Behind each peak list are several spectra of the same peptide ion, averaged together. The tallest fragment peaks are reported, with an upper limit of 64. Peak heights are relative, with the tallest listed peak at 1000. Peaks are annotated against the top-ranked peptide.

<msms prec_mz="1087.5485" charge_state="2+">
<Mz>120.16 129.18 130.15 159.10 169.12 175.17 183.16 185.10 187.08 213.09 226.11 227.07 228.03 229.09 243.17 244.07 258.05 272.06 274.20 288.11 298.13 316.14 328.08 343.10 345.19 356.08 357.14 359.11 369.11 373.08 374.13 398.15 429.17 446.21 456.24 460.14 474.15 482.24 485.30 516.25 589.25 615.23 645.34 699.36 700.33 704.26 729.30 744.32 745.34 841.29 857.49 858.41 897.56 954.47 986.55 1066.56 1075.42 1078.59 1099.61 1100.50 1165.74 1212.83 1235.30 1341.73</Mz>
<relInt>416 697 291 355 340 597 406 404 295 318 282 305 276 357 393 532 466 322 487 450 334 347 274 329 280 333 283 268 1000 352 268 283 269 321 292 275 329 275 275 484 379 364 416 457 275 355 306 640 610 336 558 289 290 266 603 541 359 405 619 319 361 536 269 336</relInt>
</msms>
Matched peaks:
y1: 175.17
b2-18: 226.11
b2-17: 227.07
b2: 244.07
y2: 274.20
a4: 446.21
b4-18: 456.24
b4: 474.15
y4: 516.25
b5: 589.25
y5: 645.34
b6: 704.26
y6: 744.32
y7: 857.49
y7 13C: 858.41
y8: 986.55
b9: 1075.42
parent-18(2+): 1078.59
y9: 1099.61
y9 13C: 1100.50
y10: 1212.83
y11: 1341.73
Interpretation: KDMVDDEELLELVELEVR
ID confidence: 99%
Lower-ranked matches: -
PTMs: none
Formula: C93H156N22O35S
Calculated mass: 2173.0824 Da
Bond coverage: 14 of 17
Residues whose order the peaks leave open: K1-D2, M3-V4, L15-E16

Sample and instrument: The sample was sourced from Zea mays. Peptides were fragmented with HCD. The fragment scans are low resolution (about ±0.5 m/z).